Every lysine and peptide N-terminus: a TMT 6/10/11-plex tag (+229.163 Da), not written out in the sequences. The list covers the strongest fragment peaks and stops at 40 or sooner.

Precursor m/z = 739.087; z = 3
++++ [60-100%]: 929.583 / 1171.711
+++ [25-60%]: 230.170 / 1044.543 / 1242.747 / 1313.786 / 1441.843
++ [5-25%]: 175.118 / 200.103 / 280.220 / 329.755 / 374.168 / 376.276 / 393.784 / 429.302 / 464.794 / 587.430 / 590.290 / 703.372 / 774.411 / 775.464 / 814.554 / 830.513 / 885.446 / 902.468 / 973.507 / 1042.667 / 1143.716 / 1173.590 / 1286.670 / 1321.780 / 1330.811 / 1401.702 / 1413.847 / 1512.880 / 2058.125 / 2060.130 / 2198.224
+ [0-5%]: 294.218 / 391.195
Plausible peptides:
* KVQDLEAAQALAQSER, firm, 99%
PTMs: only the fixed ones | Molecular formula: C89[13C]8H165N25[15N]2O31 | Share of listed intensity explained: 83% | Protein: Unconventional myosin-Vb (MYO5B, A0A8P0T007) | Species: Canis lupus | Order taken from the database: V2-Q3, A12-Q13, S14-E15
Fragment assignments:
929.583,b4
1171.711,b6
1242.747,b7
1313.786,b8
1441.843,b9
230.170,whole tag
1044.543,y10
1042.667,b5
774.411,y7
1286.670,y12
1512.880,b10
973.507,y9
1143.716,a6
175.118,y1
902.468,y8
590.290,y5
703.372,y6
1173.590,y11
814.554,b3
1413.847,a9
200.103,AQ internal
1401.702,y13
587.430,b1
374.168,y3-17
885.446,y8-17
391.195,y3
294.218,b1^2

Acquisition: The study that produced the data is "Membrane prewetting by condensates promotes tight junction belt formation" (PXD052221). Source species: Canis lupus familiaris. Conditions of this sample: strain: MDCK-II. Digestion of the proteins employed trypsin. Analysis was carried out on Orbitrap Fusion Lumos.